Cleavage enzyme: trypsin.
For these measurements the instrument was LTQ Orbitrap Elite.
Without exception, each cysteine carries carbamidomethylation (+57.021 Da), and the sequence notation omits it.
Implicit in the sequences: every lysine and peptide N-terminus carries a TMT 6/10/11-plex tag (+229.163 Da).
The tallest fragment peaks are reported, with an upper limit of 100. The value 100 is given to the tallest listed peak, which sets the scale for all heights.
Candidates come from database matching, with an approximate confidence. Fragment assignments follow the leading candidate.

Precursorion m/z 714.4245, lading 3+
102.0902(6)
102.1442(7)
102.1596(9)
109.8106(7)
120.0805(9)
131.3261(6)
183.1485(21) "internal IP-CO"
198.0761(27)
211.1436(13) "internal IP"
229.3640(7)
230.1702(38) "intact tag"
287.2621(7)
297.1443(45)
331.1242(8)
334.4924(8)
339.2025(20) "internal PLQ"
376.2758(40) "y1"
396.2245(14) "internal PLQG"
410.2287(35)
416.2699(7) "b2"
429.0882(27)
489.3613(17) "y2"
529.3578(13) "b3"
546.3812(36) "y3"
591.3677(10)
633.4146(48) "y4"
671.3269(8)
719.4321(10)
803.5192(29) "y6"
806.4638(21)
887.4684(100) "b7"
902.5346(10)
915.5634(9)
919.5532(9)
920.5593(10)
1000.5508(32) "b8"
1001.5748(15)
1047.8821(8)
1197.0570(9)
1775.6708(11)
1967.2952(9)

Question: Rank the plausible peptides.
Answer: SVLEGGDIPLQGLSGLK (very strong, 99%)

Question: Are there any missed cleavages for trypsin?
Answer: Missed cleavages: none.

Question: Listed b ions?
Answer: b2, b3, b7 and b8.